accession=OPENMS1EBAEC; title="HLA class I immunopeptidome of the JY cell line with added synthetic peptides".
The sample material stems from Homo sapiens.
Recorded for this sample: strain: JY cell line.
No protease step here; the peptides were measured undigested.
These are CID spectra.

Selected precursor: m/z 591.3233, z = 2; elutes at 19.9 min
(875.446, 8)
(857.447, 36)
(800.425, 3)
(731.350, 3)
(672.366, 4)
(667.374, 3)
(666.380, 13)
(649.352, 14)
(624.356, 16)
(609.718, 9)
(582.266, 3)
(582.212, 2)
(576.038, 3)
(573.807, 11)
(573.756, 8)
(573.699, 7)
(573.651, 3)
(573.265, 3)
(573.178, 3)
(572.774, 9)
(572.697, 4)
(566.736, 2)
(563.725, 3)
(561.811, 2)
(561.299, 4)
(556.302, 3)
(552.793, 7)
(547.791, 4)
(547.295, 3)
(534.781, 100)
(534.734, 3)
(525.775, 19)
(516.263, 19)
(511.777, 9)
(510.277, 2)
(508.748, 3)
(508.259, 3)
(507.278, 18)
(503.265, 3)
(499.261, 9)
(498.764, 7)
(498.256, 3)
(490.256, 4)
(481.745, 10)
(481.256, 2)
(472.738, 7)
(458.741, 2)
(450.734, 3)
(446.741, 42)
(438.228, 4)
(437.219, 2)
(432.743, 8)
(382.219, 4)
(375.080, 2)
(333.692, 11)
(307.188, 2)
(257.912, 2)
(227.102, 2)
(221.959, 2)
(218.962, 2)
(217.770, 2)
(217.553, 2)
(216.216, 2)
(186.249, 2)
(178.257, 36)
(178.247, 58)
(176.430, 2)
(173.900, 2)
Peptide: APRGQRPESAL (0.99)
Mods: none | Formula: C49H84N18O16 | Monoisotopic mass: 1180.6313 Da | Precursor mass error: +0.7 ppm | Cleavages seen: 8 of 10 | Organism: Homo sapiens | Measured neutral mass: 1180.632 Da | Order not shown by the fragments: A1-P2, P7-E8
Interpreted peaks: y5 (516.263); y6 (672.366); y7 (800.425); y8 (857.447); y9^2 (507.278); b4 (382.219); b5 (510.277); b6 (666.380); b6^2 (333.692); b8^2 (446.741); b9^2 (490.256); b10^2 (525.775); y5-18 (498.256); y9-17^2 (498.764); y10-17^2 (547.295); b3-18 (307.188); b6-17 (649.352); b8-17 (875.446); b8-17^2 (438.228); b9-18^2 (481.256); b9-17^2 (481.745); y9-17^2 iso1 (499.261)